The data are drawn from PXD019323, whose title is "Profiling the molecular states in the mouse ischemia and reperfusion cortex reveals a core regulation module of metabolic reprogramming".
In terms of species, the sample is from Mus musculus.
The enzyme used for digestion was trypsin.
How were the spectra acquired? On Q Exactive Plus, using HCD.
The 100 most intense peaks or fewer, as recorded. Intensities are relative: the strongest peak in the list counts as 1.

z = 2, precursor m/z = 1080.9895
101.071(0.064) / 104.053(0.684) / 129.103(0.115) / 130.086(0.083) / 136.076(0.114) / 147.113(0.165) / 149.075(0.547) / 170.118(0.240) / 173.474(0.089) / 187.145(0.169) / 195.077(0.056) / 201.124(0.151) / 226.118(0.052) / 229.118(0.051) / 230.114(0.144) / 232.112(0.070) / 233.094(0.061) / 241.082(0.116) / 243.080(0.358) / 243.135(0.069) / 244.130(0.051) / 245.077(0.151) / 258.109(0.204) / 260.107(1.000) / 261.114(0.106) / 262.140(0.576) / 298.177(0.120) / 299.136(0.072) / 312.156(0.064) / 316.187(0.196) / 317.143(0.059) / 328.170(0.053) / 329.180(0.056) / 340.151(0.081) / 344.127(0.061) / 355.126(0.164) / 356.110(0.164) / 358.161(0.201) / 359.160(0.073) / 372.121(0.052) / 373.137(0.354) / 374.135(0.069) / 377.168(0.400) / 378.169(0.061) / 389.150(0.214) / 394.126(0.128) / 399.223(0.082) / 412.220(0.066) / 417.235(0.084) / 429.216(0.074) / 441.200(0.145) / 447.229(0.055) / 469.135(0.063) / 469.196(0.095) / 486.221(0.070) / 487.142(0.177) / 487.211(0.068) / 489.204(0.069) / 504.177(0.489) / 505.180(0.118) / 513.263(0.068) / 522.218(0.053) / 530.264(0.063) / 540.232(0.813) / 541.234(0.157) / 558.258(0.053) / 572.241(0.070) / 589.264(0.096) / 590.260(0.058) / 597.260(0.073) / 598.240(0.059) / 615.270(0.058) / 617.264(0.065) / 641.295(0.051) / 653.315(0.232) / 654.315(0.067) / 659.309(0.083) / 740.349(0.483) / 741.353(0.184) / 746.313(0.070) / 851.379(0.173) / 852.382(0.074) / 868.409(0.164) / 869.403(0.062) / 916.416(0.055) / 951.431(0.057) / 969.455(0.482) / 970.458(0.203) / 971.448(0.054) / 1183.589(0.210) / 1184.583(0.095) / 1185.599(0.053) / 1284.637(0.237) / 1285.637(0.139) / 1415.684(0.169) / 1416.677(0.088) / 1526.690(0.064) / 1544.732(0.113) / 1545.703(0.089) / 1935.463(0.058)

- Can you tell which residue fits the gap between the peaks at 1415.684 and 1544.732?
  The gap comes to 129.048. The residue that fits is glutamate (E), residue mass 129.043.

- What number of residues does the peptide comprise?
  The peptide has 17 residues.

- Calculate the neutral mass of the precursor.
  M = (m/z − 1.00728) × 2 = 2159.964 Da.

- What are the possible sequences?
  - MQEDIEMTK[+86.0368]TQSIYDDK - very likely, 90%

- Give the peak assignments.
  101.07 imm Q
104.05 imm M
129.10 y1-H2O
130.09 y1-NH3
136.08 imm Y
147.11 y1
201.12 internal SI
229.12 internal DI
230.11 internal TQ
232.11 a2
233.09 internal MT
243.08 b2-NH3
243.14 internal IE
244.13 y2-H2O
245.08 internal ED
258.11 internal QE
260.11 b2
262.14 y2
298.18 internal TK[+86.0368]-H2O
316.19 internal TK[+86.0368]
340.15 internal EDI-H2O
355.13 internal QED-H2O
358.16 internal EDI
359.16 y3-H2O
372.12 b3-NH3
373.14 internal QED
377.17 y3
378.17 y3 M+1
389.15 b3
394.13 internal YDD
399.22 internal TK[+86.0368]T-H2O
417.24 internal TK[+86.0368]T
429.22 internal MTK[+86.0368]-H2O
447.23 internal MTK[+86.0368]
486.22 internal QEDI
489.20 internal DIEM
504.18 b4
505.18 b4 M+1
522.22 y4-H2O
540.23 y4
541.23 y4 M+1
589.26 a5
617.26 b5
653.32 y5
654.32 y5 M+1
740.35 y6
741.35 y6 M+1
746.31 b6
851.38 y7-NH3
852.38 y7-NH3 M+1
868.41 y7
969.46 y8
970.46 y8 M+1
1183.59 y9
1184.58 y9 M+1
1284.64 y10
1285.64 y10 M+1
1415.68 y11
1416.68 y11 M+1
1544.73 y12

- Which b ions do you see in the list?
  b2, b3, b4, b5 and b6.

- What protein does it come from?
  Excitatory amino acid transporter 2 (Slc1a2, P43006), residues 509 to 525; it is shared, with other genes numbering 2.

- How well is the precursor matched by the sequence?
  The calculated m/z comes out at 1080.9874, for an error of +1.9 ppm.